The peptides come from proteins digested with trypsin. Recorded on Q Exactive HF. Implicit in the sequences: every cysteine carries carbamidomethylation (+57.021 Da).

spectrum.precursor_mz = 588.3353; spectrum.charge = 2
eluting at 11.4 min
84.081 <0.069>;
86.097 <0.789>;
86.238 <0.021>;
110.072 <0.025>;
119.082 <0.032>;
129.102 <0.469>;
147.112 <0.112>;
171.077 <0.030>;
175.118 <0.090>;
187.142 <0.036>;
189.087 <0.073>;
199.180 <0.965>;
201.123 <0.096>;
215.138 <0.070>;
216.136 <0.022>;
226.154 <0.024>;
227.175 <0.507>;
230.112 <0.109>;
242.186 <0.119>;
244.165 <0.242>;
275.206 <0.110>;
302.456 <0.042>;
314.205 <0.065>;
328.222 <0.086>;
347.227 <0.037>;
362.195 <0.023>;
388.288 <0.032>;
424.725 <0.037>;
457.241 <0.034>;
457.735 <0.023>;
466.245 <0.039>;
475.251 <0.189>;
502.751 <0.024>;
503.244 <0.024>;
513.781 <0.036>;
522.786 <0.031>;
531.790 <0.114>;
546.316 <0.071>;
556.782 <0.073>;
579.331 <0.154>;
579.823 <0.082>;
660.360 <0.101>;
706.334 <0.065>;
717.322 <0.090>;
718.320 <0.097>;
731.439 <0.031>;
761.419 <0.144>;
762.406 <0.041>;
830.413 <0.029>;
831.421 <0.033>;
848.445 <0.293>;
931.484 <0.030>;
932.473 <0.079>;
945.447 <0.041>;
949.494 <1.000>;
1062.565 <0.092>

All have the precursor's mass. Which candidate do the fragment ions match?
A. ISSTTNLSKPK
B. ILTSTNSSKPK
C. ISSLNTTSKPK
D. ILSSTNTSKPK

The peptide is ILTSTNSSKPK (B). Matches (b and y ions) = 5 for A, 13 for B, 5 for C and 8 for D.

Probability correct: 99%
Fragment ions: 84.08 immonium K-NH3, 86.10 immonium L/I, 129.10 y1-H2O+, 147.11 y1+, 171.08 int. TS-H2O, 187.14 int. LT-CO, 189.09 int. TS, 199.18 a2+, 215.14 int. LT, 226.15 y2-H2O+, 227.18 b2+, 244.17 y2+, 328.22 b3+, 424.73 y8++, 466.25 y9-H2O++, 475.25 y9++, 522.79 y10-H2O++, 531.79 y10++, 546.32 y5+, 579.33 precursor-H2O++, 579.82 precursor-NH3++, 660.36 y6+, 761.42 y7+, 831.42 y8-NH3+, 848.45 y8+, 931.48 y9-H2O+, 932.47 y9-NH3+, 949.49 y9+, 1062.57 y10+